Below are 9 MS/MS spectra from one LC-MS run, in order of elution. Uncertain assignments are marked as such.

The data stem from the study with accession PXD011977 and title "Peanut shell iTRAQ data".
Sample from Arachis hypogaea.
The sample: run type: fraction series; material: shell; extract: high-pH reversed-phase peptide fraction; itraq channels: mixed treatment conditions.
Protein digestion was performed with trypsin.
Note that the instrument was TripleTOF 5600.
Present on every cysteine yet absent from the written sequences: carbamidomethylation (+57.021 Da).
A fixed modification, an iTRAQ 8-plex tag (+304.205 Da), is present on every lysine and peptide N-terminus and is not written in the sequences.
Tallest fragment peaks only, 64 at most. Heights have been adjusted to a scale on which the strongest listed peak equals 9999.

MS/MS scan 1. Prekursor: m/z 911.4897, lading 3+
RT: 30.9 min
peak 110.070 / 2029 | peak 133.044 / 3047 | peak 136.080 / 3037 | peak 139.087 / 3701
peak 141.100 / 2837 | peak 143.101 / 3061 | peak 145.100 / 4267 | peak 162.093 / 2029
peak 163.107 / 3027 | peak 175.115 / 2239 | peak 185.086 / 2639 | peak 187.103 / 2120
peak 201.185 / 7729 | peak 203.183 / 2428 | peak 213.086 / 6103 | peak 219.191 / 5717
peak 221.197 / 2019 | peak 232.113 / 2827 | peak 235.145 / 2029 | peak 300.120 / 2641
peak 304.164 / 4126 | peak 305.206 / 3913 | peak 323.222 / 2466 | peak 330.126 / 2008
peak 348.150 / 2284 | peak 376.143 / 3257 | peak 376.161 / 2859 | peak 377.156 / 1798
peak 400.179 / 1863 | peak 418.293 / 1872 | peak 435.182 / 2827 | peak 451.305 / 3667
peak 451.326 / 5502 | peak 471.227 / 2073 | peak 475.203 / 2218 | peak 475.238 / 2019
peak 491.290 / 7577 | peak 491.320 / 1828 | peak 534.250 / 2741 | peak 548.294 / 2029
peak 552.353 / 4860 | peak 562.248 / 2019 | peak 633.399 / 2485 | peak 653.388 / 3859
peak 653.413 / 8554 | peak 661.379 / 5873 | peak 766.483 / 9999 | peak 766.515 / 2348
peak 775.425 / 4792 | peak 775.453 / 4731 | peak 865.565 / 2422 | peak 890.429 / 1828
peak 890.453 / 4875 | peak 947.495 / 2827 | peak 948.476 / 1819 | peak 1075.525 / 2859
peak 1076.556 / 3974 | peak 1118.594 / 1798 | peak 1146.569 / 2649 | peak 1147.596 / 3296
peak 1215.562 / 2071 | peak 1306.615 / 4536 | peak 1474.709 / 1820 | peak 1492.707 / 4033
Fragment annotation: {"y1 +K": 451.33, "y3 +TT": 653.41, "y4 +I": 766.48, "y5 +V": 865.57, "b1 +W": 491.29, "b4 +GLN": 775.45, "b5 +N(deam)": 890.45, "b6 +G": 947.50, "b8 +QA": 1146.57, "b9 +C": 1306.62, "b11 +VS": 1492.71, "b11-H2O": 1474.71, "a3": 633.40, "a8": 1118.59, "SPD internal": 300.12, "GLNN(deam) internal": 400.18, "Imm-C(cam)": 133.04}
Sequence: WGLNN(deam)GQACVSPDYVITTK (more likely than not)
Neutral mass: 2731.447 Da

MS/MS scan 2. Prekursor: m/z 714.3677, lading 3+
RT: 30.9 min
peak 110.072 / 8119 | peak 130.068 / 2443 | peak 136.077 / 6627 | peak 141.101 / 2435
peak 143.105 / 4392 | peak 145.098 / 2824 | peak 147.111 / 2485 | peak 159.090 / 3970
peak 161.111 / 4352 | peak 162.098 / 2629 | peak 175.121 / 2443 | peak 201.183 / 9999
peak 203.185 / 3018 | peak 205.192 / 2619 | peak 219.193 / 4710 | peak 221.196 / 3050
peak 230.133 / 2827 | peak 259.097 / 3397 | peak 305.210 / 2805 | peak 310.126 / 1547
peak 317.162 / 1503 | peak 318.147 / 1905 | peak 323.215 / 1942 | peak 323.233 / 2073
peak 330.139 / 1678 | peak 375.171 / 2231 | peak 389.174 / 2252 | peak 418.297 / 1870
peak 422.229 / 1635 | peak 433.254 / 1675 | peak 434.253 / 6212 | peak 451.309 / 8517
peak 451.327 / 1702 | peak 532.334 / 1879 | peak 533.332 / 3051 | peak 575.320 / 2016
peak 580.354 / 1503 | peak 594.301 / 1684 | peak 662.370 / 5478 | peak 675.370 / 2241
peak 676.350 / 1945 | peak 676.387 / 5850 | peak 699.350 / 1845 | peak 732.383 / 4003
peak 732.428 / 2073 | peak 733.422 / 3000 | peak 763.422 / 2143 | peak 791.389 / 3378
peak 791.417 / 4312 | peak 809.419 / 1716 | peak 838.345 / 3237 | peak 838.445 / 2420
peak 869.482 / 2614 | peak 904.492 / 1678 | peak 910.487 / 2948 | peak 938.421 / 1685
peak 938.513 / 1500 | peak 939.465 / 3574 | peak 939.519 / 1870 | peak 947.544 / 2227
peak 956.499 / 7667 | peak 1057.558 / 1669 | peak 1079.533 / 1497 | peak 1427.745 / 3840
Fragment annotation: {"y1 +R": 175.12, "y8": 869.48, "y9 +S": 956.50, "y12++ +FFV": 675.37, "b1 +E": 434.25, "b2 +V": 533.33, "b3 +E": 662.37, "b4 +E": 791.42, "y9-NH3": 939.47, "a4": 763.42, "Imm-H": 110.07}
Sequence: EVEEFFVSHGTQSIAR as its M+1 isotope (about even)
Neutral mass: 2140.081 Da (M+1 peak)

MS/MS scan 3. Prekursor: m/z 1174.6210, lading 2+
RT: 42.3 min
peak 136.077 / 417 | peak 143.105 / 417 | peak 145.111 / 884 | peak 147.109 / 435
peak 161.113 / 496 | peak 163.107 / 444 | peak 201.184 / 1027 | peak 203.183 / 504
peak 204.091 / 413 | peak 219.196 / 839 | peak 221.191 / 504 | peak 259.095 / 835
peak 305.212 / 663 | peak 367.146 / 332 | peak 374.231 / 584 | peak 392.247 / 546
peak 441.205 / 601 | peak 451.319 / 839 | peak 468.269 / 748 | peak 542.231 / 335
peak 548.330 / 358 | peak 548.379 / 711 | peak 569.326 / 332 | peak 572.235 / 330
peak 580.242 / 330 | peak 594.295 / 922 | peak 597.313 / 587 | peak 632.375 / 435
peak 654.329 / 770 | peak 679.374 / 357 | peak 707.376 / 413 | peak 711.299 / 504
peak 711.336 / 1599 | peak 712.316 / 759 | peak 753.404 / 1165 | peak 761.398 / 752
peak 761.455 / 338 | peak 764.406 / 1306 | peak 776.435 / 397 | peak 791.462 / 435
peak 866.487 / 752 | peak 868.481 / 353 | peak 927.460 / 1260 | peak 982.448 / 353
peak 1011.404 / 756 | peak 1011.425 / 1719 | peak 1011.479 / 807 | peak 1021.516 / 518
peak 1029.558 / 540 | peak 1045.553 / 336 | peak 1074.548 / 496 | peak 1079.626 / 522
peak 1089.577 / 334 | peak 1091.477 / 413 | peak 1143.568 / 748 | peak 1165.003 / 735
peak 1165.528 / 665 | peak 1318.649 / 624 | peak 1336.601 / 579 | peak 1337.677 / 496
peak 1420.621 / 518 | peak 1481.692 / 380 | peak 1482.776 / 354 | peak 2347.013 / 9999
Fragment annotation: {"y6": 632.38, "y7 +E": 761.40, "y12": 1318.65, "y13 +Y": 1481.69, "b1 +Y": 468.27, "b2 +E": 597.31, "b3 +G": 654.33, "b4 +V": 753.40, "b5 +L": 866.49, "b6 +Y": 1029.56, "b7 +N": 1143.57, "y11-NH3++": 594.30, "a2": 569.33, "Imm-Y": 136.08, "intact tag": 305.21}
Sequence: YEGVLYNINTDESSIGLR as its M+1 isotope (highly likely)
Mods: only the fixed ones; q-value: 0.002; Neutral mass: 2347.227 Da (M+1 peak)

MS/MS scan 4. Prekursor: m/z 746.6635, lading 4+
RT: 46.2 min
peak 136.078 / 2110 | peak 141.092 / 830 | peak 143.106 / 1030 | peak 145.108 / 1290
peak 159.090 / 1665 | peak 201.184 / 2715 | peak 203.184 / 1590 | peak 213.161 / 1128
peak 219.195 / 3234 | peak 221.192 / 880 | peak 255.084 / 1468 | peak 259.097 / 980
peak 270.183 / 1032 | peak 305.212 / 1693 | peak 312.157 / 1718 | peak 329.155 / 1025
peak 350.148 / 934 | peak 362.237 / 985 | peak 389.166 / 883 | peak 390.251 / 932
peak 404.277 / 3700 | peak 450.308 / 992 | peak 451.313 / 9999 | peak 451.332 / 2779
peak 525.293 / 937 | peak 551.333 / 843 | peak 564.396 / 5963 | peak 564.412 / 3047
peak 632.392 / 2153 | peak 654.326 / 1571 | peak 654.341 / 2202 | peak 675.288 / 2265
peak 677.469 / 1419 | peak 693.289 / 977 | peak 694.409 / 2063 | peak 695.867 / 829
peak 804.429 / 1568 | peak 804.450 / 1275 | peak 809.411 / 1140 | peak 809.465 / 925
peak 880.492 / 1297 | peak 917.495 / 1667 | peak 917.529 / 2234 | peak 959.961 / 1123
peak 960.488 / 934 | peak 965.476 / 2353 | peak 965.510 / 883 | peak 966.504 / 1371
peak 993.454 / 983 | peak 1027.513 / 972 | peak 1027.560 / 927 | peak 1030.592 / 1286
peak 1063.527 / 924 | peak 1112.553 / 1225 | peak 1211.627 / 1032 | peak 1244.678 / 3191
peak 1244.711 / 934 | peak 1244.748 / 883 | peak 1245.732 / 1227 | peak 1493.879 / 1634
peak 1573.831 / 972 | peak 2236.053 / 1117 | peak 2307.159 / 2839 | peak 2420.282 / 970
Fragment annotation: {"y1 +K": 451.31, "y2 +L": 564.40, "b1 +V": 404.28, "b3 +LD": 632.39, "b5 +N(deam)G": 804.45, "b6 +L": 917.53, "b7 +L": 1030.59, "b9 +VD": 1244.71, "b19": 2307.16, "b20 +L": 2420.28, "y9-H2O": 1244.75, "y9-NH3": 1245.73, "b15-NH3++": 960.49, "VDP internal": 312.16, "PHDQQS internal": 693.29, "intact tag": 305.21}
Sequence: VLDN(deam)GLLVDPHDQQSIADALLK (highly likely)
Mods: deamidation on N4; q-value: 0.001; Neutral mass: 2982.625 Da

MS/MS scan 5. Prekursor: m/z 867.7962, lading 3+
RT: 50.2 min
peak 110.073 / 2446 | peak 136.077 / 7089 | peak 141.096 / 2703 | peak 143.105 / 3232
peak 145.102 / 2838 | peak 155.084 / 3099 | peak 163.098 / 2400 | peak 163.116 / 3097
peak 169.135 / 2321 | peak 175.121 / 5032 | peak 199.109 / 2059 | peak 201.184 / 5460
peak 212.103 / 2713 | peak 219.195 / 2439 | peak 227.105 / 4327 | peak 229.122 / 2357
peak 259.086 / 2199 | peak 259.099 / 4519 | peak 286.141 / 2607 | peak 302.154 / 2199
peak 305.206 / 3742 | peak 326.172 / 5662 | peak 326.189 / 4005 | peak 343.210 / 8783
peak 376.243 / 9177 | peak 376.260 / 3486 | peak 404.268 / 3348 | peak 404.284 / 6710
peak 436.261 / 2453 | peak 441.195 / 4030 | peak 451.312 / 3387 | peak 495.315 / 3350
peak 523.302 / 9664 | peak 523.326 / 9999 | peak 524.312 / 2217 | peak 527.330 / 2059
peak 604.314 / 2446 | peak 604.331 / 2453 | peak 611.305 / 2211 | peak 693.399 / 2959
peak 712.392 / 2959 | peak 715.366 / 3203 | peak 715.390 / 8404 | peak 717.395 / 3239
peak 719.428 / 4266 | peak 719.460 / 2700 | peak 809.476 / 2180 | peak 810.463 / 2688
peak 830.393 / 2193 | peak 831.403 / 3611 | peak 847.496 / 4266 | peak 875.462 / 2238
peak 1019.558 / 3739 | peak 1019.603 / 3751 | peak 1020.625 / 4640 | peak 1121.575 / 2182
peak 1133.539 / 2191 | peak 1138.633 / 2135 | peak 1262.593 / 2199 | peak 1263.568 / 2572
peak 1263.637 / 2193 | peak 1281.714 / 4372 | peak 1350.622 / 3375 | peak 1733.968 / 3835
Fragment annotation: {"y1 +R": 175.12, "y3 +PA": 343.21, "y5 +AI": 527.33, "y7 +GM": 715.39, "y12": 1262.59, "b1 +A": 376.24, "b2 +F": 523.33, "b4 +PV": 719.43, "b5 +Q": 847.50, "b8 +FGS": 1138.63, "y3-NH3": 326.19, "b8-NH3": 1121.58, "a2": 495.32}
Sequence: AFPVQFGSISPGFMN(deam)GMAIPAR as its M+1 isotope (highly likely)
Mods: deamidation on N15; Neutral mass: 2600.367 Da (M+1 peak)

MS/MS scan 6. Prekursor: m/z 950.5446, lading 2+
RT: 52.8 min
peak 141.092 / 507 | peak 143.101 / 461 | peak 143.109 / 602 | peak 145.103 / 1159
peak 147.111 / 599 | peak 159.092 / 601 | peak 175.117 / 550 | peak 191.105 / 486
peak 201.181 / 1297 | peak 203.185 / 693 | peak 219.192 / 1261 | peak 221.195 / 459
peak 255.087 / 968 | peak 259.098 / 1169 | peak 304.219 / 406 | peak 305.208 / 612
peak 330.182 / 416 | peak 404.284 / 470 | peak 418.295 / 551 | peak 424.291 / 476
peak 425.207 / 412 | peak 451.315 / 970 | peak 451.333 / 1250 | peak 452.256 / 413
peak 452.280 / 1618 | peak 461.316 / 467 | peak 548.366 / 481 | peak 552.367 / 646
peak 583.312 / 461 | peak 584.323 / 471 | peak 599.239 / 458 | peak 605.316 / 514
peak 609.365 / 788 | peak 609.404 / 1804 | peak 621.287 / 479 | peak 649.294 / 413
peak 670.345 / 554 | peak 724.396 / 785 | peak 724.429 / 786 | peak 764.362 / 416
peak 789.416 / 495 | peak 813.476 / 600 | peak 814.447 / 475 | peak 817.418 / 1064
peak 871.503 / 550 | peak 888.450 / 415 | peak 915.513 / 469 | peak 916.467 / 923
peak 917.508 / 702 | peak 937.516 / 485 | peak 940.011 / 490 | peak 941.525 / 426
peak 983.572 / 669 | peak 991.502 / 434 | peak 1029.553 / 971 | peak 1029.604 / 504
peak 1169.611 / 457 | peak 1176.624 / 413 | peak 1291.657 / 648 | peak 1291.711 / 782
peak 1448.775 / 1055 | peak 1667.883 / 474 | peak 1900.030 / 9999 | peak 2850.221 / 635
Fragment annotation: {"y1 +K": 451.32, "y2 +T": 552.37, "y6": 983.57, "y10++": 724.40, "b1 +F": 452.28, "b2 +M": 583.31, "b3 +S": 670.35, "b4 +F": 817.42, "b6 +VI": 1029.55, "b7 +F": 1176.62, "b10 +NGT": 1448.78, "a1": 424.29, "precursor-NH3++": 941.53}
Sequence: FMSFVIFNGTK as its M+1 isotope (more likely than not); FMSFVIFN(deam)GTK (less likely)
The 1 Da shift has two readings: isotope or deamidation.
Neutral mass: 1899.075 Da (M+1 peak)

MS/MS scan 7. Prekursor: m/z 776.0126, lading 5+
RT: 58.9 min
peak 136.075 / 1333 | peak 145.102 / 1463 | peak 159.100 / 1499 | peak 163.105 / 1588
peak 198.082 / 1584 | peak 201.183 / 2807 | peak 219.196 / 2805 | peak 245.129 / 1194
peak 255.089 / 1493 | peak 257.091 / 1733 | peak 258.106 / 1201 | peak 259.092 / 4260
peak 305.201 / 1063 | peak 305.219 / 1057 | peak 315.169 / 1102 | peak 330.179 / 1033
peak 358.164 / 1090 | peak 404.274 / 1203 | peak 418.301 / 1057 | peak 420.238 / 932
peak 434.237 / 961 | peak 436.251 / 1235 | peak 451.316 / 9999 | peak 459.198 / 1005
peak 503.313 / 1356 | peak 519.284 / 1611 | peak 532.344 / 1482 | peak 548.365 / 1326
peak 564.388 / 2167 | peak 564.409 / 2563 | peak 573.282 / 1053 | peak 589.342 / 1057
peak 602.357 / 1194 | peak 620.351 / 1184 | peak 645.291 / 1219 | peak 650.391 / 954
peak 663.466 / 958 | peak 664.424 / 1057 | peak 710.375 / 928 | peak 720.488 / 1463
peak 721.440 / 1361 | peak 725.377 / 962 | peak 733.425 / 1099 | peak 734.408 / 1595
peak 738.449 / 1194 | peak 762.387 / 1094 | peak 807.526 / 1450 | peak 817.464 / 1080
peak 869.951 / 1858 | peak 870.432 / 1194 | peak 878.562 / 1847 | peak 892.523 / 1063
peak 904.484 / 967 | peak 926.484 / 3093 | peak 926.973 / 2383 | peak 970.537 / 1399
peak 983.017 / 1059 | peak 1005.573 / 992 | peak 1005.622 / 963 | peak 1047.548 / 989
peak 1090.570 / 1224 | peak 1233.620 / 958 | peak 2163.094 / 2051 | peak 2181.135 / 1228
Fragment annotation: {"y1 +K": 451.32, "y2 +L": 564.41, "y3 +V": 663.47, "y4 +G": 720.49, "y5 +S": 807.53, "y6 +A": 878.56, "b4": 733.43, "b12++": 869.95, "b13++ +L": 926.48, "b14++ +L": 983.02, "b15++ +E": 1047.55, "b16 +S": 2181.14, "b16-H2O": 2163.09, "AGE internal": 258.11, "NVT internal": 315.17, "DEL internal": 358.16, "Imm-Y": 136.08}
Sequence: PSLMQYNVTRDELLESAGEVFTNVASGVLK (highly likely)
Mods: only the fixed ones; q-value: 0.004; Neutral mass: 3875.027 Da

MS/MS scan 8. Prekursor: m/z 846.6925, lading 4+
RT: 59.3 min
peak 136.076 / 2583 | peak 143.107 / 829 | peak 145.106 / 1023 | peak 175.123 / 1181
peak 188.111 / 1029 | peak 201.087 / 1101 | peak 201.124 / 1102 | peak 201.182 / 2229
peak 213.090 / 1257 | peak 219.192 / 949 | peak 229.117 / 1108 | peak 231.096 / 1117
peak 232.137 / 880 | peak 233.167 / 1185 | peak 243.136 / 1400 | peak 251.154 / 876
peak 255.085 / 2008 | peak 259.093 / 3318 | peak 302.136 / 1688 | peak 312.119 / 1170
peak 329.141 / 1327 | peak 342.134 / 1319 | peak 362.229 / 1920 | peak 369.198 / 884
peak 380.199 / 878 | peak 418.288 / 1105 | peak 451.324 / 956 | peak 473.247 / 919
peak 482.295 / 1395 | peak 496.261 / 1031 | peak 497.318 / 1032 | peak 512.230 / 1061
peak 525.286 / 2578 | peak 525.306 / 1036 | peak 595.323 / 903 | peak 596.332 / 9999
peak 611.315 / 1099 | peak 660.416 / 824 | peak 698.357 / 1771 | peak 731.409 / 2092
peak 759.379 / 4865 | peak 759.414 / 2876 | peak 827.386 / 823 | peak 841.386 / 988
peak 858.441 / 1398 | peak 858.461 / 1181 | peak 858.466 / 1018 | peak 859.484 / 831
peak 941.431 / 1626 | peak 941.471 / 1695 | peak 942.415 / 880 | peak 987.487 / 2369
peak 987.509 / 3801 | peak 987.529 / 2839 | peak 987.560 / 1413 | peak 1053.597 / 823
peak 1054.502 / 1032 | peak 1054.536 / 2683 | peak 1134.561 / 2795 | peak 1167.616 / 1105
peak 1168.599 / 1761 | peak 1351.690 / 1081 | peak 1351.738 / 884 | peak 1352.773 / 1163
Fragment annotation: {"y2 +GR": 232.14, "y3 +H": 369.20, "y5 +EL": 611.32, "y6 +S": 698.36, "y7 +E": 827.39, "y8 +N": 941.43, "y9 +L": 1054.54, "y10 +L": 1167.62, "y12 +AL": 1351.74, "b1 +G": 362.23, "b2 +Y": 525.31, "b3 +A": 596.33, "b5 +YV": 858.47, "b6 +E": 987.51, "b7 +F": 1134.56, "Imm-Y": 136.08}
Sequence: GYAYVEFLEVEAVQEALLLNESELHGR as its M+1 isotope (highly likely); GYAYVEFLEVEAVQ(deam)EALLLNESELHGR (less likely)
The 1 Da shift has two readings: isotope or deamidation.
Mods: only the fixed ones; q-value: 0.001; Protein: RRM domain-containing protein (Ahy_A03g010582, A0A445DMT5); Residues: 109-135; Neutral mass: 3382.741 Da (M+1 peak)

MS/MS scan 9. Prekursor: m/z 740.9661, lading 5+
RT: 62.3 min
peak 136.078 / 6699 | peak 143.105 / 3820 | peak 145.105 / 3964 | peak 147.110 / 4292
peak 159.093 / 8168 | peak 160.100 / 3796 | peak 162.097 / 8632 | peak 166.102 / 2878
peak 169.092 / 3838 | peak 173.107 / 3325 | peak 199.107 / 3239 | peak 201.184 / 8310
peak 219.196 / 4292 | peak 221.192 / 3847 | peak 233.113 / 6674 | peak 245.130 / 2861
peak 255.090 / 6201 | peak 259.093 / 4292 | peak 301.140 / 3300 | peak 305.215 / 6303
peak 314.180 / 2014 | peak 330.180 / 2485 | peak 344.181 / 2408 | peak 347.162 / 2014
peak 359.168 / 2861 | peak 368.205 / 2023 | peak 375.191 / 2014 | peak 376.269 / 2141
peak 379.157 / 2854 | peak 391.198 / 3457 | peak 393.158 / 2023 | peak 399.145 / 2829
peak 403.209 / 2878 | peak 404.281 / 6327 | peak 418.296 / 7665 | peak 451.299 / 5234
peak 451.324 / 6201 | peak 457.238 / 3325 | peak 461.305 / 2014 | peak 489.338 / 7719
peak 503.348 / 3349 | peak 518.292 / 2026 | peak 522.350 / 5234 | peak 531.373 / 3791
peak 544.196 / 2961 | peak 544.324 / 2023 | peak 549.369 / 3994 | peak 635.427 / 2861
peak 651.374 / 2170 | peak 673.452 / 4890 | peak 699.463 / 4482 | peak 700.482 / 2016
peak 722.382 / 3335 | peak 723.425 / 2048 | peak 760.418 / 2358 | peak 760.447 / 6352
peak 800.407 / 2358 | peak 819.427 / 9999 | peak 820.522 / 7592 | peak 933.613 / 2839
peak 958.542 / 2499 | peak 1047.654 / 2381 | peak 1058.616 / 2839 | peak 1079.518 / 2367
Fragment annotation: {"y3 +TDR": 391.20, "y6 +AIF": 722.38, "y7 +P": 819.43, "y9 +EM": 1079.52, "b1 +L": 418.30, "b2 +I": 531.37, "b4 +ND": 760.45, "b6 +PT": 958.54, "Imm-W": 159.09}
Sequence: LINDPTFALPFWNWDAPEGMEMPAIFTDR as its M+2 isotope (more likely than not); LINDPTFALPFWN(deam)WDAPEGMEMPAIFTDR as its M+1 isotope (less likely)
The 1 Da shift has two readings: isotope or deamidation.
Neutral mass: 3699.794 Da (M+2 peak)